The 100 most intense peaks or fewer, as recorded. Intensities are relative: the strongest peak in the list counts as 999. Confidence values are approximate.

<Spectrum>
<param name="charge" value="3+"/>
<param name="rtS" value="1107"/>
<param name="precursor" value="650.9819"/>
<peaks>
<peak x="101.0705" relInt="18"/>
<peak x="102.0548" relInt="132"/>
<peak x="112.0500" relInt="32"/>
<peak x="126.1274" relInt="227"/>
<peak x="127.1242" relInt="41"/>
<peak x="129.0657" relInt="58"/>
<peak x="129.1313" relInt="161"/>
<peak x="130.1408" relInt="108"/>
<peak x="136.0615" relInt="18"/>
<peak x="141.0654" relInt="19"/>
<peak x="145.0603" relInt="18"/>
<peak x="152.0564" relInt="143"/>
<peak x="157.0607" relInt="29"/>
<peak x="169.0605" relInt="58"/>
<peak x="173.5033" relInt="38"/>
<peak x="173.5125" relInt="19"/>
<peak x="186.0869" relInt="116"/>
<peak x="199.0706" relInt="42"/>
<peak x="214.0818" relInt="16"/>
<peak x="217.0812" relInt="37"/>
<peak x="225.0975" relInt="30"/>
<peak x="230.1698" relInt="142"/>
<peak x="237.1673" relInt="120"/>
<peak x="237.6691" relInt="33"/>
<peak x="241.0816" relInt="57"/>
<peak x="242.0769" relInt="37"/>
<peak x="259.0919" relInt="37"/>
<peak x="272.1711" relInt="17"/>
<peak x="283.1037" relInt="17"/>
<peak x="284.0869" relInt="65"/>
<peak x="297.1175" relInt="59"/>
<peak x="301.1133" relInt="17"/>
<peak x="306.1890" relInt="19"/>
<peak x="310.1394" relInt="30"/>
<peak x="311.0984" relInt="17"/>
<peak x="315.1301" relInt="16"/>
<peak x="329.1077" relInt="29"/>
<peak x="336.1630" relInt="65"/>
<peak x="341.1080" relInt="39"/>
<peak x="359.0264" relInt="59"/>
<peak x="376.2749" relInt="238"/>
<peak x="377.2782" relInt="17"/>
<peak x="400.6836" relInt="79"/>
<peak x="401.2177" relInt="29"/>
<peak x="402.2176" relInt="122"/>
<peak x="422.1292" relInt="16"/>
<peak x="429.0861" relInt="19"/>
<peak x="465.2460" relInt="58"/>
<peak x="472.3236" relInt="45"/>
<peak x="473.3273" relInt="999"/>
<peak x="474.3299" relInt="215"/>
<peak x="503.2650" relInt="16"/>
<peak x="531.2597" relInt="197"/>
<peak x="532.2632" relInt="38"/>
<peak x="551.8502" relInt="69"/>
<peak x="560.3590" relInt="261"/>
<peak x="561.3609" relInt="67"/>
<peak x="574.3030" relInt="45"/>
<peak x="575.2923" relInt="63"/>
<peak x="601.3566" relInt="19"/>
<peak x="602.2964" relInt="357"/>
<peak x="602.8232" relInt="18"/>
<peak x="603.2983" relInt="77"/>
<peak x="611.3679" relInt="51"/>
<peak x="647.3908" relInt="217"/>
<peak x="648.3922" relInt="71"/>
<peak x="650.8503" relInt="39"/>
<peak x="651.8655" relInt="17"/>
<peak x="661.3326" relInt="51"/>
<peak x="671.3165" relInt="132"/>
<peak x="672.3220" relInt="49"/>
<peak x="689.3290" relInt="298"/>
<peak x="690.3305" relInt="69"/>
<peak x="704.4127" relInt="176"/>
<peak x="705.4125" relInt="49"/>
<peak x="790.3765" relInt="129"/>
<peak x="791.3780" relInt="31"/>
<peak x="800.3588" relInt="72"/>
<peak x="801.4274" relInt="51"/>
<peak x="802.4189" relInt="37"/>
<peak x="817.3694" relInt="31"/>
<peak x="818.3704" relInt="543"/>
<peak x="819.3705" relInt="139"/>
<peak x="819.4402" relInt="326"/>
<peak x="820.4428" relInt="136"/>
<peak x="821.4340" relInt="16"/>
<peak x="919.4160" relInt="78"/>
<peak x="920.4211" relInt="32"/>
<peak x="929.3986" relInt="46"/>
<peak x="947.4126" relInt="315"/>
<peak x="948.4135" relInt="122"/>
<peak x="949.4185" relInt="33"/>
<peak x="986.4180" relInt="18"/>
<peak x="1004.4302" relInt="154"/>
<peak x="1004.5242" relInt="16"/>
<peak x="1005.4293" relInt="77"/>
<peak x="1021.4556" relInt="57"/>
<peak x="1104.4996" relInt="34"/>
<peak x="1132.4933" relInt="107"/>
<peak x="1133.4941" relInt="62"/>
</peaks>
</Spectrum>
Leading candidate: [TMT6plex]-GDEASEEGQN[Deamidated]GSSPK[TMT6plex] 99%
Modifications: a TMT 6/10/11-plex tag on the N-terminus, deamidation on N10 and a TMT 6/10/11-plex tag on K15 | Chemical formula: C73[13C]8H129N19[15N]2O34 | Precursor error: +1.0 ppm | Protein match: Alpha-adducin (ADD1, P35611)
Peak assignments: 473.3273 -> y2, 818.3704 -> b6, 602.2964 -> b4, 819.4402 -> y6, 947.4126 -> b7, 689.3290 -> b5, 560.3590 -> y3, 376.2749 -> y1, 126.1274 -> reporter, 647.3908 -> y4, 474.3299 -> y2 M+1, 531.2597 -> b3, 704.4127 -> y5, 129.1313 -> reporter, 1004.4302 -> b8, 230.1698 -> whole tag, 819.3705 -> b6 M+1, 820.4428 -> y6 M+1, 671.3165 -> b5-H2O, 102.0548 -> Imm-E, 790.3765 -> a6, 948.4135 -> b7 M+1, 402.2176 -> b2, 237.1673 -> y2 2+, 186.0869 -> int. GQ, 130.1408 -> reporter, 1132.4933 -> b9, 919.4160 -> a7, 1005.4293 -> b8 M+1, 603.2983 -> b4 M+1, 800.3588 -> b6-H2O, 648.3922 -> y4 M+1, 690.3305 -> b5 M+1, 561.3609 -> y3 M+1, 1133.4941 -> b9 M+1, 297.1175 -> int. EGQ-H2O, 465.2460 -> y7-H2O 2+, 241.0816 -> int. EE-H2O, 661.3326 -> a5, 801.4274 -> y6-H2O, 672.3220 -> b5-H2O M+1, 705.4125 -> y5 M+1, 929.3986 -> b7-H2O, 574.3030 -> a4, 199.0706 -> int. SE-H2O, 127.1242 -> reporter, 532.2632 -> b3 M+1, 259.0919 -> int. EE, 802.4189 -> y6-NH3, 217.0812 -> int. SE, 1104.4996 -> a9, 949.4185 -> b7 M+2, 237.6691 -> y2 2+ M+1, 920.4211 -> a7 M+1, 791.3780 -> a6 M+1, 401.2177 -> y6-H2O 2+, 986.4180 -> b8-H2O, 101.0705 -> Imm-Q, 145.0603 -> int. GS, 272.1711 -> y3-NH3 2+, 377.2782 -> y1 M+1, 301.1133 -> int. GQN[Deamidated], 1004.5242 -> y8, 503.2650 -> a3, 315.1301 -> int. EGQ

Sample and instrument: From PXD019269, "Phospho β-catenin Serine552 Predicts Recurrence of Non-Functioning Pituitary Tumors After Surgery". The sample under study is from Homo sapiens. Experimental condition: material: pituitary tumour tissue; clinical group: non-functioning pituitary tumour; extract: TiO2 phosphopeptide enrichment; tmt channels: non-invasive/non-recurrent (126), invasive (127, 129), recurrent (130); fraction: bRPLC fraction 3. The peptides result from digestion with trypsin. The spectra come from LTQ Orbitrap, and fragmentation was by HCD.